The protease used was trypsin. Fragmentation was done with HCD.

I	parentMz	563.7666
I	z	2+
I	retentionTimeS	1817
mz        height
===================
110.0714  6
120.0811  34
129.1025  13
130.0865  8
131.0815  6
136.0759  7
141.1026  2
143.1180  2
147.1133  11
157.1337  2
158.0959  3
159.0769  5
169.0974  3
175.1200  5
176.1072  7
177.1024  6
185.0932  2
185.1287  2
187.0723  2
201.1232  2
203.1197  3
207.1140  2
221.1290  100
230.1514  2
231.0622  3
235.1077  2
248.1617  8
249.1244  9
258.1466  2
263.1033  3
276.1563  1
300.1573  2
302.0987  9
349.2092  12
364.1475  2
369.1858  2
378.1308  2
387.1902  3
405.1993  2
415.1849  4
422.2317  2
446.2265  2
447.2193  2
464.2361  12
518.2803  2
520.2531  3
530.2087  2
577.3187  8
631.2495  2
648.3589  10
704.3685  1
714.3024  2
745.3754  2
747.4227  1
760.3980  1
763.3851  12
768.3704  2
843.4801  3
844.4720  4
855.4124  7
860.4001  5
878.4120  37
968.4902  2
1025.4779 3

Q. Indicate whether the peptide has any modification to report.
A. Yes. Reportable: deamidation on N3.

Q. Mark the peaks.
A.
147.1133 → y1 +K
248.1617 → y2 +T
349.2092 → y3 +T
464.2361 → y4 +D
577.3187 → y5 +L
648.3589 → y6 +A
763.3851 → y7 +D
878.4120 → y8 +N(+0.98)
1025.4779 → y9 +F
249.1244 → b2 +TF
364.1475 → b3 +N(+0.98)
129.1025 → y1-H2O
130.0865 → y1-NH3
230.1514 → y2-H2O
446.2265 → y4-H2O
745.3754 → y7-H2O
860.4001 → y8-H2O
221.1290 → a2
157.1337 → AL-CO internal
159.0769 → DA-CO internal
185.1287 → AL internal
187.0723 → DA internal
231.0622 → N(+0.98)D internal
235.1077 → FN(+0.98)-CO internal
263.1033 → FN(+0.98) internal
300.1573 → DAL internal
302.0987 → N(+0.98)DA internal
378.1308 → FN(+0.98)D internal
415.1849 → N(+0.98)DAL internal
120.0811 → immonium F

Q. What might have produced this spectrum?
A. TFN(+0.98)DALDTTK (prob. 0.99)

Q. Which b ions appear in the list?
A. b2 and b3.